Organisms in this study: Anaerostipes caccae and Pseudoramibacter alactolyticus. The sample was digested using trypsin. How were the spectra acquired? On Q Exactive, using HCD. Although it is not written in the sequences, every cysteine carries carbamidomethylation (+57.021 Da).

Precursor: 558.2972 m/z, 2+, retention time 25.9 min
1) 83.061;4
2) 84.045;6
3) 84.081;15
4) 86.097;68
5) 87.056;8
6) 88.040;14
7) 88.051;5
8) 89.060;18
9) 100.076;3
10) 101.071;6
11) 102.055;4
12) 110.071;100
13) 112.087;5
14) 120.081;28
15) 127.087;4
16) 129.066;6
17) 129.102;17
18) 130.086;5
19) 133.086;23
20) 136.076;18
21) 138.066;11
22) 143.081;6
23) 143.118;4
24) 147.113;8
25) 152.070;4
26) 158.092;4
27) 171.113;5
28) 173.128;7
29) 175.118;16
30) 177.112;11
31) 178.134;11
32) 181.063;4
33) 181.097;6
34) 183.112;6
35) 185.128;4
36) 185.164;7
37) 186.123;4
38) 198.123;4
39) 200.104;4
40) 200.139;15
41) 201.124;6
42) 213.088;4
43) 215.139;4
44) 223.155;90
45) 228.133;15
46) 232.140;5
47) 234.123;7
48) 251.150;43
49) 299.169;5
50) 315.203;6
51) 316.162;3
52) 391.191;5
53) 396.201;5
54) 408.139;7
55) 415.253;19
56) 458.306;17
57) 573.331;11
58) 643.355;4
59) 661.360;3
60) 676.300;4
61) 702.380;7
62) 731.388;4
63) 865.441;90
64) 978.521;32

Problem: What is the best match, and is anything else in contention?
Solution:
#1 HIYEDLLGR - near certain

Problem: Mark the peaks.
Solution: 84.045: Imm-E-H2O | 86.097: Imm-L/I | 88.040: Imm-D | 102.055: Imm-E | 110.071: Imm-H | 112.087: Imm-R-NH3 | 136.076: Imm-Y | 143.118: int. LG-CO | 158.092: y1-NH3+ | 171.113: int. LG | 175.118: y1+ | 223.155: a2+ | 232.140: y2+ | 251.150: b2+ | 396.201: b3-H2O+ | 408.139: int. YED | 458.306: y4+ | 573.331: y5+ | 702.380: y6+ | 865.441: y7+ | 978.521: y8+